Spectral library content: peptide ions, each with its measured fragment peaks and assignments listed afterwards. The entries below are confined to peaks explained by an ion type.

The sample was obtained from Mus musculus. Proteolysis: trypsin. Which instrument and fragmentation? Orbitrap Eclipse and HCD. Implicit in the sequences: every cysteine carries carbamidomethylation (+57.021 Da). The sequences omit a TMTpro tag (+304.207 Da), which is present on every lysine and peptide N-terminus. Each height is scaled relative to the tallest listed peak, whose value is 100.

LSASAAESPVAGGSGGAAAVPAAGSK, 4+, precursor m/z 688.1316
141.102	13	internal PA-CO
169.097	17	internal PA
169.134	8	internal PV-CO
197.128	8	internal PV
201.087	6	internal AE
240.134	9	internal PAA
268.166	7	internal PVA
305.214	6	cleaved tag
417.754	29	y6^2+
418.298	13	b1
451.320	19	y1
469.241	4	internal PVAGGS
505.330	6	b2
538.352	17	y2
576.368	13	b3
595.374	44	y3
645.390	16	b4-H2O
663.400	24	b4
666.411	36	y4
716.427	8	b5-H2O
734.437	44	b5
737.448	15	y5
805.474	35	b6
816.490	5	y6-H2O
834.501	100	y6
906.522	4	a7
933.569	5	y7
934.517	37	b7
993.554	5	a8
1003.538	21	b8-H2O
1021.549	48	b8
1217.671	10	b10
1288.706	6	b11
Confidence: very high, 99%